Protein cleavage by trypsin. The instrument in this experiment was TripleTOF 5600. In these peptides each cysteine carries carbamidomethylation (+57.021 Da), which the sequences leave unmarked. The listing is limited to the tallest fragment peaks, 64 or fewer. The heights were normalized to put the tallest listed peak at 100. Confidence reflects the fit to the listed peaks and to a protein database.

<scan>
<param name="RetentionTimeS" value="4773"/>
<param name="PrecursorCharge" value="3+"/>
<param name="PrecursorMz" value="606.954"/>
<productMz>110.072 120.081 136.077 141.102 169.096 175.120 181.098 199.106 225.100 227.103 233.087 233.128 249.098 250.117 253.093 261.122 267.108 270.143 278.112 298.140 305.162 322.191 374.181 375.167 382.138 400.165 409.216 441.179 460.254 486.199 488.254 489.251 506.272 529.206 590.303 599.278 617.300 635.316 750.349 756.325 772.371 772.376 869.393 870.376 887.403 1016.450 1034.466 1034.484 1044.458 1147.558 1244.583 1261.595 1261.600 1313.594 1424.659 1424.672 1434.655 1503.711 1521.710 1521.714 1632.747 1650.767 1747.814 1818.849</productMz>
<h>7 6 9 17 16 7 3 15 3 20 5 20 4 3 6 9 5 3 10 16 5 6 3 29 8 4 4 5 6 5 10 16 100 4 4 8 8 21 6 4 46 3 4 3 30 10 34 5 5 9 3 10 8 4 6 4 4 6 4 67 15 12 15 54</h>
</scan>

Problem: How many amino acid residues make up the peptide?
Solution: It has 15 residues.

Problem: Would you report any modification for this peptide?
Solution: Modifications to report: none.

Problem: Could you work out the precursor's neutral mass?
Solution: First m/z − 1.00728, then × 3: 1817.840 Da.

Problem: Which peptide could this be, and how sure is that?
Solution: APEPYNLFDHEPSFR [very high, 99%]

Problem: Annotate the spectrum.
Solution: 506.272 = y4; 1521.714 = y12; 1818.849 = parent; 1034.466 = y8; 887.403 = y7; 375.167 = internal PYN; 635.316 = y5; 227.103 = internal PE; 233.128 = internal PY-CO; 141.102 = a2; 298.140 = b3; 489.251 = y4-NH3; 169.096 = b2; 1632.747 = y13-H2O; 199.106 = internal PE-CO; 1747.814 = y14; 1650.767 = y13; 1261.595 = y10; 1016.450 = y8-H2O; 278.112 = internal YN; 488.254 = y4-H2O; 136.077 = immonium Y; 261.122 = internal PY; 1147.558 = y9; 382.138 = internal DHE; 617.300 = y5-H2O; 110.072 = immonium H; 175.120 = y1; 1503.711 = y12-H2O; 253.093 = internal DH; 1424.659 = y11; 750.349 = internal PYNLFD; 120.081 = immonium F; 322.191 = y2; 305.162 = y2-NH3; 267.108 = internal HE; 529.206 = internal FDHE; 1313.594 = b11; 409.216 = y3; 400.165 = internal FDH; 249.098 = internal HE-H2O; 869.393 = y7-H2O; 772.376 = y6; 270.143 = a3; 1244.583 = y10-NH3; 870.376 = y7-NH3; 225.100 = internal DH-CO

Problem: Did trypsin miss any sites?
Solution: No, none.

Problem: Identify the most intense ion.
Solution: m/z 506.272 is due to y4, that is, the last 4 residues (PSFR), charge 1+.